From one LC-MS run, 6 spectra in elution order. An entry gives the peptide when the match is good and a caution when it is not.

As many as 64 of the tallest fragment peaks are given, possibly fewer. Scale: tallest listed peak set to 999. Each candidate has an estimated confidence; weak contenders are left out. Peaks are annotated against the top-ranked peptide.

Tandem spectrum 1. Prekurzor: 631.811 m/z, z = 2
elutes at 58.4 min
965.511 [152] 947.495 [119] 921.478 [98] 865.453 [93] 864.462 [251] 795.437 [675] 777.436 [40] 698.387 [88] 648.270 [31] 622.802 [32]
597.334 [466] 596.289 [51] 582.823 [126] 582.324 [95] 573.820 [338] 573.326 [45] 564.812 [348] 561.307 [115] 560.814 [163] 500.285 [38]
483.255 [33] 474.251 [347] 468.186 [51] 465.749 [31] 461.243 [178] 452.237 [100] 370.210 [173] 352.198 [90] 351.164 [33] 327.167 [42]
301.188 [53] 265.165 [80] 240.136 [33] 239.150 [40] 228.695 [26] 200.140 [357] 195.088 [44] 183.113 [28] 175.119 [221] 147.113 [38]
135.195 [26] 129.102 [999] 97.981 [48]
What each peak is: 175.119 [y1] | 500.285 [y4] | 597.334 [y5] | 698.387 [y6] | 795.437 [y7] | 596.289 [y10^2+] | 200.140 [b2] | 301.188 [b3] | 468.186 [b4] | 483.255 [y4-NH3] | 777.436 [y7-H2O] | 864.462 [y8-H3PO4] | 965.511 [y9-H3PO4] | 183.113 [b2-NH3] | 370.210 [b4-H3PO4] | 648.270 [b6-H2O] | 582.823 [p-H3PO4^2+] | 622.802 [p-H2O^2+]
Likeliest peptide: AKTS(ph)PTPPVER
Certainty: 99%

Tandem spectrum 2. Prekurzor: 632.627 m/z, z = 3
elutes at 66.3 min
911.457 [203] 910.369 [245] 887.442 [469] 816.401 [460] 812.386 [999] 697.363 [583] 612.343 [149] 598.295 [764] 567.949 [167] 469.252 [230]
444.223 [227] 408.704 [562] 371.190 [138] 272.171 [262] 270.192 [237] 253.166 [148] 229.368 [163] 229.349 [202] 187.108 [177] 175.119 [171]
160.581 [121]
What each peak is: 175.119 [y1] | 272.171 [y2] | 910.369 [y7] | 270.192 [b2] | 612.343 [b6] | 816.401 [b8] | 408.704 [b8^2+] | 887.442 [b9] | 444.223 [b9^2+] | 469.252 [y4-H3PO4] | 598.295 [y5-H3PO4] | 697.363 [y6-H3PO4] | 812.386 [y7-H3PO4] | 911.457 [y8-H3PO4] | 253.166 [b2-NH3] | 371.190 [b7-H2O^2+]
Likeliest peptide: IRPASSM(ox)GAVDVES(ph)QPR
Certainty: 99%

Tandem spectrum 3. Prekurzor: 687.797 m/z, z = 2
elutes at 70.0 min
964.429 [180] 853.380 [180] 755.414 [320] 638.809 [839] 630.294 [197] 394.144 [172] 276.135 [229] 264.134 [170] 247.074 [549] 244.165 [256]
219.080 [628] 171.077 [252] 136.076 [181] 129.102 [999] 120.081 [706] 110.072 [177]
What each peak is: 244.165 [y2] | 853.380 [y7] | 630.294 [y10^2+] | 247.074 [b2] | 394.144 [b3] | 964.429 [b8] | 129.102 [y1-H2O] | 755.414 [y7-H3PO4] | 219.080 [a2] | 638.809 [p-H3PO4^2+] | 276.135 [int FQ] | 120.081 [imm F]
Likeliest peptide: DMFQTANRS(ph)PK
Certainty: 90%
Competing matches: DMFQT(ph)ANRSPK (5%)
Too few site-determining ions to place the modification firmly.

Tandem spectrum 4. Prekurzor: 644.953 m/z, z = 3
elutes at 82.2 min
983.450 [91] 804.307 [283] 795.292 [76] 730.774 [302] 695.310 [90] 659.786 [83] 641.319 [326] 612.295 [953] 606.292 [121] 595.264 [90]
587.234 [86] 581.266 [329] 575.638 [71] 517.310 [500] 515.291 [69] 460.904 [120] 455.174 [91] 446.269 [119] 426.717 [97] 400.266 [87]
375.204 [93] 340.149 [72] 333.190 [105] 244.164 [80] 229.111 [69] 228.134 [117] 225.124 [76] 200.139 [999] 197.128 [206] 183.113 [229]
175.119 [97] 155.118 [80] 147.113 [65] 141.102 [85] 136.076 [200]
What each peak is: 175.119 [y1] | 333.190 [y3] | 446.269 [y4] | 517.310 [y5] | 225.124 [b2] | 340.149 [b3] | 455.174 [b4] | 983.450 [b9] | 426.717 [y8-H3PO4^2+] | 641.319 [y12-H3PO4^2+] | 595.264 [b11-H3PO4^2+] | 659.786 [b12-H3PO4^2+] | 695.310 [b13-H3PO4^2+] | 197.128 [a2] | 612.295 [p-H3PO4^3+]
Likeliest peptide: (pyro)-QLDDVGRTDS(ph)HEALSAR
Certainty: 95%

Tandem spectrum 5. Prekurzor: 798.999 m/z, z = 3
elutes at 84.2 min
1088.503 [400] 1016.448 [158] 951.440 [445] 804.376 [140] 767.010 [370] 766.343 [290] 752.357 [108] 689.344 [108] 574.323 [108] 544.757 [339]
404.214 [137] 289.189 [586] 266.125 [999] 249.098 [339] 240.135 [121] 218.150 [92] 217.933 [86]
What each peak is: 218.150 [y2] | 289.189 [y3] | 404.214 [y4] | 574.323 [y6] | 689.344 [y7] | 804.376 [y8] | 951.440 [y9] | 1088.503 [y10] | 544.757 [y10^2+] | 752.357 [y14^2+] | 266.125 [b2] | 1016.448 [y20-H3PO4^2+] | 249.098 [b2-NH3] | 766.343 [p-H3PO4^3+]
Likeliest peptide: HQTS(ph)DAGDSAEKHFDDAVDAAK
Certainty: 55%
Competing matches: HQT(ph)SDAGDSAEKHFDDAVDAAK (30%)
Too few site-determining ions to place the modification firmly.

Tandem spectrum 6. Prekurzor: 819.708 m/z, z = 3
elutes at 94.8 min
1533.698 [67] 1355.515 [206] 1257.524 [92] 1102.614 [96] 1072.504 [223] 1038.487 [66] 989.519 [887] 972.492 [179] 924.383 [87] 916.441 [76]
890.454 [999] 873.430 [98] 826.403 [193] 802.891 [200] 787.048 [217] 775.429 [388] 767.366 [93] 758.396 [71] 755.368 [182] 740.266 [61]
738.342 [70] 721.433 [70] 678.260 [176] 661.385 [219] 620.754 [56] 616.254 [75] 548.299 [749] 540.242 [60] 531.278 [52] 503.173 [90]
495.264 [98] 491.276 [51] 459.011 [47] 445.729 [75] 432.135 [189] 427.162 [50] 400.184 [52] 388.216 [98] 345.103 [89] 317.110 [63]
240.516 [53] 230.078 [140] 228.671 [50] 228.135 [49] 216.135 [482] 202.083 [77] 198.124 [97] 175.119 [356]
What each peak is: 175.119 [y1] | 491.276 [y4] | 548.299 [y5] | 661.385 [y6] | 775.429 [y7] | 388.216 [y7^2+] | 890.454 [y8] | 445.729 [y8^2+] | 989.519 [y9] | 495.264 [y9^2+] | 1102.614 [y10] | 767.366 [y14^2+] | 802.891 [y15^2+] | 916.441 [y17^2+] | 216.135 [b2] | 740.266 [b6] | 924.383 [b8] | 620.754 [b11^2+] | 1355.515 [b12] | 678.260 [b12^2+] | 531.278 [y5-NH3] | 758.396 [y7-NH3] | 873.430 [y8-NH3] | 972.492 [y9-NH3] | 1072.504 [y20-H3PO4^2+] | 198.124 [b2-H2O] | 400.184 [b4-H3PO4] | 755.368 [b7-H3PO4] | 826.403 [b8-H3PO4] | 1257.524 [b12-H3PO4] | 787.048 [p-H3PO4^3+] | 202.083 [int SN] | 228.135 [int NL] | 230.078 [int ND] | 317.110 [int SND] | 345.103 [int NDD] | 432.135 [int SNDD]
Likeliest peptide: SKS(ph)DQNLASNDDIVDNLGGMKR
Certainty: 98%

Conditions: Species of origin: Caenorhabditis elegans. The sample: material: whole animals, neuronal proteins labelled by TurboID; genotype: pan-neuronal pkc-1(A160E) gain of function; pan-neuronal TurboID; time: young adult; extract: streptavidin-enriched proteins, phosphopeptides. Enzyme used for proteolysis: trypsin. How were the spectra acquired? On Q Exactive HF, using HCD.